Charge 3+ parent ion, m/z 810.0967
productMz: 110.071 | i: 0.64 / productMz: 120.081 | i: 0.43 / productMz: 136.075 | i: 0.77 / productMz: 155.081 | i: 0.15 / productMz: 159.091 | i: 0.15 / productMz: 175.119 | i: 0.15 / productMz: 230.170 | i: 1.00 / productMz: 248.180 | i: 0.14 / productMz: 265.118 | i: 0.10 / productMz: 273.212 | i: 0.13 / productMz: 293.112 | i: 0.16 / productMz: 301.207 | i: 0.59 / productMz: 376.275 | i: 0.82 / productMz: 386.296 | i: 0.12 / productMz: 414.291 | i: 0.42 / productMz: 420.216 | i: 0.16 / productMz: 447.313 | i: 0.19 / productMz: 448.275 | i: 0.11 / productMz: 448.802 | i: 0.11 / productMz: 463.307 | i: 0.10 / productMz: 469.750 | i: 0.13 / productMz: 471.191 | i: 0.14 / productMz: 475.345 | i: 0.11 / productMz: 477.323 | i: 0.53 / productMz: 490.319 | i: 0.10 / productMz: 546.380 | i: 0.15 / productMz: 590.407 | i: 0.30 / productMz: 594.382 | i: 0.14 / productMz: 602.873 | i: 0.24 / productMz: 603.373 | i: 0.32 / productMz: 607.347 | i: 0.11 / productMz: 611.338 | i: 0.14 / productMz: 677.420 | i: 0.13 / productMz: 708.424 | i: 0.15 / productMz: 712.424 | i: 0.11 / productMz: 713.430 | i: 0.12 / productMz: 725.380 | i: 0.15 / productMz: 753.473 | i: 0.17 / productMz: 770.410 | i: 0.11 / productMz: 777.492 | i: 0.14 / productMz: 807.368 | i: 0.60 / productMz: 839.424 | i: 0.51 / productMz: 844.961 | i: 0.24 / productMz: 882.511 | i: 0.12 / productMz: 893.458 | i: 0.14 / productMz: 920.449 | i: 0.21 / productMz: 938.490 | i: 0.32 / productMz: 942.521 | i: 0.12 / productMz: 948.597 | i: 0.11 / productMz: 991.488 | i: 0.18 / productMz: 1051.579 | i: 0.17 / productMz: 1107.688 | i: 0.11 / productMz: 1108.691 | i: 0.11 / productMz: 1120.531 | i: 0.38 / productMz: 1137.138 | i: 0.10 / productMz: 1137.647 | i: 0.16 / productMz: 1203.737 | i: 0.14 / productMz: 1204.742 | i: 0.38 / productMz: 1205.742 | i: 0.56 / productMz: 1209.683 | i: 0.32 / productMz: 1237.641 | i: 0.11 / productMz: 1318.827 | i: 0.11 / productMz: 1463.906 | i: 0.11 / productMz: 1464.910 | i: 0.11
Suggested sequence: [TMT6plex]-SMMNGGLAEVPGLSFNFAK[TMT6plex], 99%
Mods: a TMT 6/10/11-plex tag on the N-terminus and a TMT 6/10/11-plex tag on K19
Calculated mass: 2427.2696 Da
Explained intensity: 30%
Bonds covered: 10 of 18
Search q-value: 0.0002
Explained peaks: 120.081 -> imm. F, 230.170 -> whole tag, 376.275 -> y1, 447.313 -> y2, 594.382 -> y3, 708.424 -> y4, 807.368 -> b6, 920.449 -> b7, 942.521 -> y6, 991.488 -> b8, 1120.531 -> b9, 1209.683 -> y9

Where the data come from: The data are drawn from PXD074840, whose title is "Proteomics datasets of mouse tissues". organism=Mus musculus. Tissue-resolved proteome and N-glycoproteome atlas of adult male and female C57BL/6N mice across many tissues. Each tissue was analysed as a TMT 11-plex set of five males and five females plus a pooled reference. Conditions of this sample: strain: C57BL/6N; sex: male and female mixed in TMT set. Enzyme used for proteolysis: trypsin. Recorded with HCD fragmentation (instrument: Orbitrap Exploris 240).